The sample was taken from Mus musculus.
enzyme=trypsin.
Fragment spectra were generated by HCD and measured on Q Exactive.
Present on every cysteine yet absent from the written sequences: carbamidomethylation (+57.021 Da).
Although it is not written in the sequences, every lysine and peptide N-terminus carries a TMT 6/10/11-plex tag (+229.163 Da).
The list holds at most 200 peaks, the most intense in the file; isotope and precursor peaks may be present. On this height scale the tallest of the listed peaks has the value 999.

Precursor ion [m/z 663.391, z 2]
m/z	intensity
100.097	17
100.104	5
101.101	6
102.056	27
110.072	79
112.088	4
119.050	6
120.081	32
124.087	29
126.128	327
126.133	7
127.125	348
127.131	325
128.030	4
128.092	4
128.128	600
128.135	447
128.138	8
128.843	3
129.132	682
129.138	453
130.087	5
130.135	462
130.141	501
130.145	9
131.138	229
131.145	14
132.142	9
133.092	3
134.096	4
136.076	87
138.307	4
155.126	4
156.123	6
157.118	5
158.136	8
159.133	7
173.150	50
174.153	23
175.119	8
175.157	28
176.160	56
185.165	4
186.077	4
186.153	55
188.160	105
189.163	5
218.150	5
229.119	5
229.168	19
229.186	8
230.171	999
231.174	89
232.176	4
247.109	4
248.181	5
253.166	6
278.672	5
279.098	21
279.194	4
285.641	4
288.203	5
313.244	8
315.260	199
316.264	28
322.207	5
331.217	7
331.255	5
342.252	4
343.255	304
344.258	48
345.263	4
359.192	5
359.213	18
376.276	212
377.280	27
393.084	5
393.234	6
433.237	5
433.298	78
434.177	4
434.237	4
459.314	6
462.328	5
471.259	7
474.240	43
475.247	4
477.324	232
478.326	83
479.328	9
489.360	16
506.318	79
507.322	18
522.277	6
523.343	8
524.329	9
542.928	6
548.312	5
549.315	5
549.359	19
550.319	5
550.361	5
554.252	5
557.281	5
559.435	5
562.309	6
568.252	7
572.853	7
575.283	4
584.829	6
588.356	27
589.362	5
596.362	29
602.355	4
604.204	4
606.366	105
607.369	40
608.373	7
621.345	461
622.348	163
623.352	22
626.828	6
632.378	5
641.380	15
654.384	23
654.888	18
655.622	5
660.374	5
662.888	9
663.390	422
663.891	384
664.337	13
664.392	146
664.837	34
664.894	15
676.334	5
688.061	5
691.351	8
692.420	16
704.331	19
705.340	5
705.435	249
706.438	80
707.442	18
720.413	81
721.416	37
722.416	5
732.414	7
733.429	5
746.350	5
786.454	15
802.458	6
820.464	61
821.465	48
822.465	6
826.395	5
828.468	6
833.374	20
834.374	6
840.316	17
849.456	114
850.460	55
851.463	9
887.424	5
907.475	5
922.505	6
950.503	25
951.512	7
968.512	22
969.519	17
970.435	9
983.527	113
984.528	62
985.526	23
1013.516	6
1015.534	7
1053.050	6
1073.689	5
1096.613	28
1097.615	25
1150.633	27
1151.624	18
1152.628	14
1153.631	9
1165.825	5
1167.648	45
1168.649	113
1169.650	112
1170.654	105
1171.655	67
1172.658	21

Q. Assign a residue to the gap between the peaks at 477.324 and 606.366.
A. The gap amounts to 129.042; the matching residue is glutamate (E) at residue mass 129.043.

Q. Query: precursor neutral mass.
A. From (m/z − 1.00728) × 2 we get 1324.767 Da.

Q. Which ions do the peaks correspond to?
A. y1 at 376.276 | y2 at 477.324 | y3 at 606.366 | y4 at 705.435 | y5 at 820.464 | y6 at 983.527 | b1 at 343.255 | b2 at 506.318 | b3 at 621.345 | b4 at 720.413 | b5 at 849.456 | b6 at 950.503 | y2-H2O at 459.314 | y3-H2O at 588.356 | y5-H2O at 802.458 | a1 at 315.260 | a4 at 692.420 | a5 at 821.465 | a6 at 922.505 | parent-H2O++ at 654.384 | parent++ at 663.390 | internal VE at 229.119 | internal YD at 279.098 | E immonium at 102.056 | Y immonium at 136.076 | cleaved tag at 230.171 | reporter at 126.128 | reporter at 126.133 | reporter at 127.125 | reporter at 127.131 | reporter at 128.128 | reporter at 128.135 | reporter at 128.138 | reporter at 129.132 | reporter at 129.138 | reporter at 130.135 | reporter at 130.141 | reporter at 130.145 | reporter at 131.138 | reporter at 131.145 | reporter isotope at 132.142 | cleaved tag isotope at 231.174 | cleaved tag 2nd isotope at 232.176 | a1 isotope at 316.264 | b1 isotope at 344.258 | b1 2nd isotope at 345.263 | y1 isotope at 377.280 | y2 isotope at 478.326 | y2 2nd isotope at 479.328 | b2 isotope at 507.322 | y3-H2O isotope at 589.362 | y3 isotope at 607.369 | y3 2nd isotope at 608.373 | b3 isotope at 622.348 | b3 2nd isotope at 623.352 | parent-H2O++ isotope at 654.888 | parent++ isotope at 663.891 | parent++ 2nd isotope at 664.392 | parent++ 3rd isotope at 664.894 | y4 isotope at 706.438 | y4 2nd isotope at 707.442 | b4 isotope at 721.416 | b4 2nd isotope at 722.416 | a5 isotope at 822.465 | b5 isotope at 850.460 | b5 2nd isotope at 851.463 | b6 isotope at 951.512 | y6 isotope at 984.528 | y6 2nd isotope at 985.526

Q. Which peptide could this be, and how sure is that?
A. LYDVETK
Assignment confidence: 0.99